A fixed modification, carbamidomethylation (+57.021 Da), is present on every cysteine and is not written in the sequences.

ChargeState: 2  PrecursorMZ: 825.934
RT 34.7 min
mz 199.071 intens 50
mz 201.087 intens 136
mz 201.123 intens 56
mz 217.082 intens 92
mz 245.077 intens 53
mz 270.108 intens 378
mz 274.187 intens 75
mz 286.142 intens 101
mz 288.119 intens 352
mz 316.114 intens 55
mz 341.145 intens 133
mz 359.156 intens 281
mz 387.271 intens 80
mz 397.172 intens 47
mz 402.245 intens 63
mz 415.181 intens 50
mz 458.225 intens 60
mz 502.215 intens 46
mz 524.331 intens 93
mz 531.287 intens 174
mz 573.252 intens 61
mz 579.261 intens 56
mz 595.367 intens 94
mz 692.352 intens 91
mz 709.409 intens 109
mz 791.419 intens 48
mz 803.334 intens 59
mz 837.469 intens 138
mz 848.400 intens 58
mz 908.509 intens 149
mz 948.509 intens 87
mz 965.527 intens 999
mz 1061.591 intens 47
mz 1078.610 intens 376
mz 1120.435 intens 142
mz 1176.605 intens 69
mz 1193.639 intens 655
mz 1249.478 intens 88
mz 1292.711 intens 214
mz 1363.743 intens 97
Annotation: y2 +VR 274.187, y3 +L 387.271, y4 +H 524.331, y5 +A 595.367, y6 +N 709.409, y7 +Q 837.469, y8 +A 908.509, y9 +G 965.527, y10 +I 1078.610, y11 +D 1193.639, y12 +V 1292.711, y13 +A 1363.743, b3 +ASE 288.119, b4 +A 359.156, b5 +V 458.225, b6 +D 573.252, y9-NH3 948.509, y10-NH3 1061.591, y11-NH3 1176.605, b3-H2O 270.108, b4-H2O 341.145, int SE-H2O 199.071, int EA 201.087, int SE 217.082, int AVD 286.142, int EAVD 415.181
Top hit: ASEAVDIGAQNAHLVR
Assignment confidence: almost certain
Next best: none close
Elemental formula: C69H115N23O24 | Calculated monoisotopic mass: 1649.8485 Da | Matched intensity: 83% | Bonds covered: 12 of 15 | Protein: Uncharacterized protein (LMXM_26_1120, E9AY91) | Residues: 171-186 | Protein's organism: Leishmania mexicana

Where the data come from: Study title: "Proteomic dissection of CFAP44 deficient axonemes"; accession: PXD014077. The sample comes from Leishmania mexicana MHOM/GT/2001/U1103. Sample details: strain: MHOM/GT/2001/U1103 Cas9 T7; material: flagellar skeletons (axonemes) of promastigotes; genotype: parental (Cas9 T7); extract: detergent- and salt-insoluble flagellar skeleton fraction. The digesting enzyme was trypsin. Note that the data were acquired on Q Exactive with HCD fragmentation.